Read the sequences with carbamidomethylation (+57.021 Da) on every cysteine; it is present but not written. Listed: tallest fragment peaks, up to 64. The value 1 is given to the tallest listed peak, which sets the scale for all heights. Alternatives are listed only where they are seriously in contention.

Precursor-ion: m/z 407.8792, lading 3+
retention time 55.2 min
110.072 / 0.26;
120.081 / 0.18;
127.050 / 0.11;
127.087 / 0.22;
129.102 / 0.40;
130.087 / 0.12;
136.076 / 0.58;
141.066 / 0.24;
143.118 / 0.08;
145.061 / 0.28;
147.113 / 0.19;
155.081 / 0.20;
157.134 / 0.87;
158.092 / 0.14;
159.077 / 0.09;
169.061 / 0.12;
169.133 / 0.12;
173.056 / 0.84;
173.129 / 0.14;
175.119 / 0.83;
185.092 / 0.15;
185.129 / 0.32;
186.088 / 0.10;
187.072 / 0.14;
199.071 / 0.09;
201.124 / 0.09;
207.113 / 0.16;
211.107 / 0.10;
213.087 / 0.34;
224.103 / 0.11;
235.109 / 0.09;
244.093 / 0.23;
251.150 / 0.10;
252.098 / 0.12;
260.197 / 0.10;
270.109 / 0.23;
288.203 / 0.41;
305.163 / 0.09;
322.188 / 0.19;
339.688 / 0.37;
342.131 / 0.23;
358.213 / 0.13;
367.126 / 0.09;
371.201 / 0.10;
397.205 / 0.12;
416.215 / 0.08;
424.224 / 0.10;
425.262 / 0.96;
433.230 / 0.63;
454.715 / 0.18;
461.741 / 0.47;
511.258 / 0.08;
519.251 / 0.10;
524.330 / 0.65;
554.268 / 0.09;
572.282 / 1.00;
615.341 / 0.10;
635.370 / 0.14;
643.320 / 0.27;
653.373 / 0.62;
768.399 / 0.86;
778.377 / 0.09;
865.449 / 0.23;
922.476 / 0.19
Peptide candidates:
* LADGPDEVHLR, 99%
Modified residues: none
Elemental formula: C52H84N16O18
Mass error: +0.7 ppm
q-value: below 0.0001
Source protein: Acyl-CoA dehydrogenase (DPMN_187919, A0A9D4DPW6)
Neutral mass: 1220.616 Da
Assigned peaks:
110.072 / 0.26 (imm(H));
120.081 / 0.18 (none);
127.050 / 0.11 (none);
127.087 / 0.22 (internal GP-28);
129.102 / 0.40 (none);
130.087 / 0.12 (none);
136.076 / 0.58 (none);
141.066 / 0.24 (none);
143.118 / 0.08 (none);
145.061 / 0.28 (internal DG-28);
147.113 / 0.19 (none);
155.081 / 0.20 (internal GP);
157.134 / 0.87 (a2);
158.092 / 0.14 (y1-17);
159.077 / 0.09 (internal AD-28);
169.061 / 0.12 (none);
169.133 / 0.12 (none);
173.056 / 0.84 (internal DG);
173.129 / 0.14 (none);
175.119 / 0.83 (y1);
185.092 / 0.15 (internal PD-28);
185.129 / 0.32 (b2);
186.088 / 0.10 (none);
187.072 / 0.14 (internal AD);
199.071 / 0.09 (none);
201.124 / 0.09 (none);
207.113 / 0.16 (none);
211.107 / 0.10 (none);
213.087 / 0.34 (internal PD);
224.103 / 0.11 (none);
235.109 / 0.09 (none);
244.093 / 0.23 (internal ADG);
251.150 / 0.10 (internal HL);
252.098 / 0.12 (none);
260.197 / 0.10 (none);
270.109 / 0.23 (internal DGP);
288.203 / 0.41 (y2);
305.163 / 0.09 (none);
322.188 / 0.19 (none);
339.688 / 0.37 (none);
342.131 / 0.23 (internal PDE);
358.213 / 0.13 (none);
367.126 / 0.09 (none);
371.201 / 0.10 (none);
397.205 / 0.12 (none);
416.215 / 0.08 (none);
424.224 / 0.10 (y7-18^2);
425.262 / 0.96 (y3);
433.230 / 0.63 (y7^2);
454.715 / 0.18 (none);
461.741 / 0.47 (y8^2);
511.258 / 0.08 (none);
519.251 / 0.10 (y9^2);
524.330 / 0.65 (y4);
554.268 / 0.09 (none);
572.282 / 1.00 (none);
615.341 / 0.10 (none);
635.370 / 0.14 (none);
643.320 / 0.27 (none);
653.373 / 0.62 (y5);
768.399 / 0.86 (y6);
778.377 / 0.09 (none);
865.449 / 0.23 (y7);
922.476 / 0.19 (y8)

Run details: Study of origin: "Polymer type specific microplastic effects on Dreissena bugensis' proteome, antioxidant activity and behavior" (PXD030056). The analysed material came from Dreissena rostriformis bugensis. Digestion was done with trypsin. The measurements were made on Q Exactive HF-X.